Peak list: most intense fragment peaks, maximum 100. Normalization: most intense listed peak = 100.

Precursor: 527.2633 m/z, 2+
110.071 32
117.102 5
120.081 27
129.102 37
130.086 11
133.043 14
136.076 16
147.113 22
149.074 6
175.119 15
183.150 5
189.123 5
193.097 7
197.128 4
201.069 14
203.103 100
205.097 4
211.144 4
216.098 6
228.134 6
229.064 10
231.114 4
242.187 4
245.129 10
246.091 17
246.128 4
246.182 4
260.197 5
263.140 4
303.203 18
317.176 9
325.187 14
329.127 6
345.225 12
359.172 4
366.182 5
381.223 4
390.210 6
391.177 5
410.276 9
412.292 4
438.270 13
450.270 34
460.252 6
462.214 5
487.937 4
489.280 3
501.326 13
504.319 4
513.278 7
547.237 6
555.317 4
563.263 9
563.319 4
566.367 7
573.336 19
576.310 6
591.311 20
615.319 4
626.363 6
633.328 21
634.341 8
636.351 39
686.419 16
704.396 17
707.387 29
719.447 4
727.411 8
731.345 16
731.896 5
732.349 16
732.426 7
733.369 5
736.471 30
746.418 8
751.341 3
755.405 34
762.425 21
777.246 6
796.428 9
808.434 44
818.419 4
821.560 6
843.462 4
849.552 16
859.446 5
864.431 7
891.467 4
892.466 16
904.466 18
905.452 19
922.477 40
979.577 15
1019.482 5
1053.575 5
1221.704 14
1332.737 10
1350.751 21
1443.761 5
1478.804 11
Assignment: MNTAWFGVK (99%)
Calculated monoisotopic mass: 1052.5113 Da
Precursor mass error: +0.7 ppm
Share of listed intensity explained: 31%
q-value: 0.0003
Order not fixed by the main ion series: none
Annotated peaks:
  147.113 y1 +K
  246.182 y2 +V
  303.203 y3 +G
  450.270 y4 +F
  636.351 y5 +W
  707.387 y6 +A
  808.434 y7 +T
  922.477 y8 +N
  246.091 b2 +MN
  129.102 y1-H2O
  130.086 y1-NH3
  904.466 y8-H2O
  905.452 y8-NH3
  229.064 b2-NH3
  329.127 b3-H2O
  359.172 int TAW
  391.177 int WFG
  462.214 int AWFG
  120.081 immonium F
Likely interfering peptide: VQELEHLIDGLRR, charge 3, m/z 526.63; its peaks: y1 175.119, b2 228.134, y4 501.326, y8 979.577, y10 1221.704, y11 1350.751, y12 1478.804

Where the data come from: Digest: trypsin. Spectra from Orbitrap Exploris 480.